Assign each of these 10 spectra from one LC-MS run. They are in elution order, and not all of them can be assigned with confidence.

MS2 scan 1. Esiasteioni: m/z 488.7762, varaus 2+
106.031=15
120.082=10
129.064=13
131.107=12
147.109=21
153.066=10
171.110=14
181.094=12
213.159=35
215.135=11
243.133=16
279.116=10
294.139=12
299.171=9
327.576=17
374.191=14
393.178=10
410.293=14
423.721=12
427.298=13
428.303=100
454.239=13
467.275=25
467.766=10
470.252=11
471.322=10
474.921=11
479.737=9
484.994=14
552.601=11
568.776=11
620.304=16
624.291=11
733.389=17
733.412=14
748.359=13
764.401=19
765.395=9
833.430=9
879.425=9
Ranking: no confident match

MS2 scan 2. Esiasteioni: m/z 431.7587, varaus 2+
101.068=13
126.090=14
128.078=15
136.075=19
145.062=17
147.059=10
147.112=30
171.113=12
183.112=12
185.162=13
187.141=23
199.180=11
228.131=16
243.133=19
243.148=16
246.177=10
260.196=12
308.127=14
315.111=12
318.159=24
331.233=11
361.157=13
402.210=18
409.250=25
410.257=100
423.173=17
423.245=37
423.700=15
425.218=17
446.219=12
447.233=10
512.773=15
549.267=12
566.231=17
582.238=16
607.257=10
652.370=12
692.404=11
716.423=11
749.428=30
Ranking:
1. IGNK(+43.01)FLK	90%
Modifications: carbamylation on K4 | Precursor mass error: -5.1 ppm | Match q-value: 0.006 | Protein match: UDP-glucose 6-dehydrogenase (UGDH, O60701) | Organism: Homo sapiens
Peak assignments:
ion	m/z
y1	147.112
y2	260.196
y5	692.404
y6	749.428
b2	171.113
prec-NH3++	423.245

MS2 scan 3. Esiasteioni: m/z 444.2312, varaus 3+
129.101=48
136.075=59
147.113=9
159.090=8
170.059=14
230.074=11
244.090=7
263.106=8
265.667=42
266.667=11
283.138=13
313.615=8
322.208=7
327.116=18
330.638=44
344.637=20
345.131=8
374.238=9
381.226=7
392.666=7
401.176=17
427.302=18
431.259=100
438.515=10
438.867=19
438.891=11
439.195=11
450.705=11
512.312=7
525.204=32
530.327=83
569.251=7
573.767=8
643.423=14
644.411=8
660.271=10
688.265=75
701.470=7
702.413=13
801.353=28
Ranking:
1. SHGQDYLVGNKL	85%
Modifications: none | Precursor mass error: +3.0 ppm | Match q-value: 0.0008 | Peptide ends: one end was not made by the enzyme
Peak assignments:
ion	m/z
y3	374.238
y4	431.259
y5	530.327
y5++	265.667
y6++	322.208
b5	525.204
b5++	263.106
b6	688.265
b6++	344.637
b7	801.353
b7++	401.176
b7-NH3++	392.666
a6	660.271
QD internal	244.090
immonium Y	136.075

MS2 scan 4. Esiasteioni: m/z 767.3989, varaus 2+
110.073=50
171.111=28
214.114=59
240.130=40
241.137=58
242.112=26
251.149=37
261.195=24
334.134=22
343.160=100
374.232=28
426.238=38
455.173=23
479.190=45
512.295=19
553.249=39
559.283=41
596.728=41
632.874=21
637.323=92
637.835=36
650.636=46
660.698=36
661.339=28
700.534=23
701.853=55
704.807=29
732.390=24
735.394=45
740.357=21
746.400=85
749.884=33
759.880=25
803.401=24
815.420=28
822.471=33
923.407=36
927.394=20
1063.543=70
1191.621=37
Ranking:
1. (+43.01)-AVEKPPQTEHIEL	80%
Peak assignments:
ion	m/z
y3	374.232
y9	1063.543
y10	1191.621
b2	214.114
b3	343.160
b11++	637.323
b12++	701.853
immonium H	110.073

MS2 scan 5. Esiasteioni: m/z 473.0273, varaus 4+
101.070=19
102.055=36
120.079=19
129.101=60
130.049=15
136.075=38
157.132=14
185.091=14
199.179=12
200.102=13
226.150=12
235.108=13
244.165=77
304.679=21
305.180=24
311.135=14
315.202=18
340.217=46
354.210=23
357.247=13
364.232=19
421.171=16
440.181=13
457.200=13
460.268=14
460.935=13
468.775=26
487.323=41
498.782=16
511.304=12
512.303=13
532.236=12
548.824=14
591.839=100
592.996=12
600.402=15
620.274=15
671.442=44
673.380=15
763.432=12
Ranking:
1. LIHFPVSVKPGEEVIPK	90%
Modifications: none | Precursor mass error: -1.1 ppm | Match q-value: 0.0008 | Peptide ends: one end was not made by the enzyme
Peak assignments:
ion	m/z
y2	244.165
y3	357.247
y9++	498.782
y11++	591.839
y13+++	460.268
y14++	763.432
b3	364.232
b4	511.304
b5++	304.679
b6++	354.210
y1-H2O	129.101
y3-NH3	340.217
a2	199.179
SVK internal	315.202
immonium E	102.055
immonium F	120.079

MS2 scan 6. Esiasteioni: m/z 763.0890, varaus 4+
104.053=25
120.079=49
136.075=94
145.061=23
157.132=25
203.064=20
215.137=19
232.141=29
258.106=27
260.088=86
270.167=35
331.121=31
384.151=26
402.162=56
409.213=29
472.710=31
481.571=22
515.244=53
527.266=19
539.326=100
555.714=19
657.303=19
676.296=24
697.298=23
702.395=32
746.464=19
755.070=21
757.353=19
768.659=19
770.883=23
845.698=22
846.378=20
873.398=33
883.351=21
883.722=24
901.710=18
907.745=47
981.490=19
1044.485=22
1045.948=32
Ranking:
1. SGDAAIVDMVPGKPM(+15.99)C(+57.02)VESFSDYPPLGR and a calcium ion in place of two protons (+37.947 Da), position not fixed by the fragments	35%
Peak assignments:
ion	m/z
y2	232.141
y5	539.326
y5++	270.167
y6	702.395
y7++	409.213
y18++	1045.948
y22+++	845.698
b2	145.061
b3	260.088
b4	331.121
b5	402.162
b6	515.244
b5-H2O	384.151
SD internal	203.064
DAA internal	258.106
PGKPM(+15.99) internal	527.266
immonium M	104.053
immonium F	120.079
immonium Y	136.075

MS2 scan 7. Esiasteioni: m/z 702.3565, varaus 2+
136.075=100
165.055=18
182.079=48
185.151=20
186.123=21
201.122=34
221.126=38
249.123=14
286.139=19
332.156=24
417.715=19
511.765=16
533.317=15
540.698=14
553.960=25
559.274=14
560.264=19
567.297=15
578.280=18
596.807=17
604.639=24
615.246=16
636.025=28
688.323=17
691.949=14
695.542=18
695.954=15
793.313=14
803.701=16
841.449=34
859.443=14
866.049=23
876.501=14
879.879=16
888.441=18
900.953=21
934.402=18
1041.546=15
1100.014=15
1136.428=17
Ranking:
1. SIPAYLAETLYY	65%
Peak assignments:
ion	m/z
y1	182.079
y4	559.274
y5	688.323
b2	201.122
b10-H2O	1041.546
immonium Y	136.075

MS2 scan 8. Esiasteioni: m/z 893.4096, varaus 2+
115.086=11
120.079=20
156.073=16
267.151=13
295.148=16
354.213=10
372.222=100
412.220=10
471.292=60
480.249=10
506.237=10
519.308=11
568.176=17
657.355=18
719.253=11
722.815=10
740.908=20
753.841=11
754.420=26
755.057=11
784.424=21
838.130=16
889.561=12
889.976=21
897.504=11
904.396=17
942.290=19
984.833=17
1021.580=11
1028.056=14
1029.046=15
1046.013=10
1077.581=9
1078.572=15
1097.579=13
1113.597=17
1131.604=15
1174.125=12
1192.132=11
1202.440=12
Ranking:
1. C(+39.99)FYNSDGDFLIVPQK	35%
Peak assignments:
ion	m/z
y3	372.222
y4	471.292
y10	1131.604
b4	568.176
b8	942.290
b10	1202.440
y3-H2O	354.213
y10-H2O	1113.597
immonium F	120.079

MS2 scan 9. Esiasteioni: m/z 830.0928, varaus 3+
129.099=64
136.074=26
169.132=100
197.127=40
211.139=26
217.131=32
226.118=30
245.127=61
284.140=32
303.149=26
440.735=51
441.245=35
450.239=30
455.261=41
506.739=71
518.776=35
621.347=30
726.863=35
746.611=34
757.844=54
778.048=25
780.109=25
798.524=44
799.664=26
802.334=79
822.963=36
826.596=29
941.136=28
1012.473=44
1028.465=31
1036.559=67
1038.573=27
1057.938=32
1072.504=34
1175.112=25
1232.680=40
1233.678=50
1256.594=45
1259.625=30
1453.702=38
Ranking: not identified

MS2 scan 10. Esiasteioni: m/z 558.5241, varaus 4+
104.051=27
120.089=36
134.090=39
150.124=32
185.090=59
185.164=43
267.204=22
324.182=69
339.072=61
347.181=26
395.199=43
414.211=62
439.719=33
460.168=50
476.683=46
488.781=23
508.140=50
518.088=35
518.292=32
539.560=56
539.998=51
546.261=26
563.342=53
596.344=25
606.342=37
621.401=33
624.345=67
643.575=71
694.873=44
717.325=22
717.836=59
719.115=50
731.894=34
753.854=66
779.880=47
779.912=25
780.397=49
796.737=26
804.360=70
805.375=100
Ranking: no reliable match

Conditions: Sampled organism(s): Homo sapiens. Proteomic effects of CRISPR/Cas9-mediated POR knockdown in the human hepatic cell line HepaRG were studied. Two independent POR knockdown lines were compared with a vector control line using label-free LC-MS/MS, with three biological replicates each. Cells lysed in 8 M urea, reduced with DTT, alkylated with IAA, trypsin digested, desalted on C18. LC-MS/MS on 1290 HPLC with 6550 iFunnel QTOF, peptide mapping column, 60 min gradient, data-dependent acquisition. Sample conditions: strain: HepaRG; material: differentiated HepaRG cells. Enzyme: trypsin. Spectrometer: 6550 iFunnel Q-TOF LC/MS.